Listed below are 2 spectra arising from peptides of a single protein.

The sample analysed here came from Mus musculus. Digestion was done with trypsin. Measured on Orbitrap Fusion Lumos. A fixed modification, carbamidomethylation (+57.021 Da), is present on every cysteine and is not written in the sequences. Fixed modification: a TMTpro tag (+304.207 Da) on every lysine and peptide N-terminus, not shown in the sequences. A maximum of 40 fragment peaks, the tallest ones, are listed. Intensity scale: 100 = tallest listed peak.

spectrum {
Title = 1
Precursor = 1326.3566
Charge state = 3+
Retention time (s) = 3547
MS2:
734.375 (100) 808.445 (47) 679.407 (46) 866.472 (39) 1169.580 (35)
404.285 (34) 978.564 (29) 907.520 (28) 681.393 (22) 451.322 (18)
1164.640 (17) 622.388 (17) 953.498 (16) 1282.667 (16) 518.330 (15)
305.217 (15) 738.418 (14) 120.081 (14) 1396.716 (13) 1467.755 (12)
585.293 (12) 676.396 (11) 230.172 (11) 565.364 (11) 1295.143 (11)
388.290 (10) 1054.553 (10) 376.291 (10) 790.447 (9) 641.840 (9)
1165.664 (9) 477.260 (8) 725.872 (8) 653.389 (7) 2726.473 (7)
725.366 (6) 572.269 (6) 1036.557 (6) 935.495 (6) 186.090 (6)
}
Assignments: 451.322 (y1 +K), 565.364 (y2 +N), 622.388 (y3 +G), 679.407 (y4 +G), 808.445 (y5 +E), 907.520 (y6 +V), 978.564 (y7 +A), 1164.640 (y8 +W), 404.285 (b1 +V), 518.330 (b2 +N), 681.393 (b3 +Y), 738.418 (b4 +G), 866.472 (b5 +Q), 953.498 (b6 +S), 1054.553 (b7 +T), 1169.580 (b8 +D), 1282.667 (b9 +I), 1396.716 (b10 +N), 1467.755 (b11 +A), 790.447 (y5-18), 935.495 (b6-18), 376.291 (a1), 653.389 (a3), 186.090 (internal GQ), 120.081 (Imm-F), 305.217 (cleaved tag)
Candidate peptides:
#1 VNYGQSTDINAFVGAVSLTAADSNLWAVEGGNK, probability 99%

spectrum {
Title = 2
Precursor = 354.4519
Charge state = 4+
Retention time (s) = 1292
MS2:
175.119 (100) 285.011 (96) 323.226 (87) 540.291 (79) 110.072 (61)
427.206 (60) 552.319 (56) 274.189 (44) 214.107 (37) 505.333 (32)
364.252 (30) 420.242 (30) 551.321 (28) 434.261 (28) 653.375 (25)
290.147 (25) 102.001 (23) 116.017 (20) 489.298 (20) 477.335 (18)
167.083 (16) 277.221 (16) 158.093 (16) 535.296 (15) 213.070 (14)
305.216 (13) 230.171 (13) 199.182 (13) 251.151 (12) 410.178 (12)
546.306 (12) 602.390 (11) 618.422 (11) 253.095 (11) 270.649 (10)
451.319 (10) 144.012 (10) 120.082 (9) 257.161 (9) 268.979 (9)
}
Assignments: 175.119 (y1 +R), 290.147 (y2 +D), 427.206 (y3 +H), 214.107 (y3^2+), 540.291 (y4 +L), 270.649 (y4^2+), 653.375 (y5 +I), 158.093 (y1-17), 410.178 (y3-17), 110.072 (Imm-H), 305.216 (cleaved tag)
Candidate peptides:
#1 CPSIILHDR, probability 99%

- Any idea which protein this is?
  Prenylcysteine oxidase 1 (Pcyox1, Q9CQF9).

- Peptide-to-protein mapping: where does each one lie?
  VNYGQSTDINAFVGAVSLTAADSNLWAVEGGNK (223-255), CPSIILHDR (445-453).

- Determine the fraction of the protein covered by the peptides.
  In residues: 42 of 505, or 8%.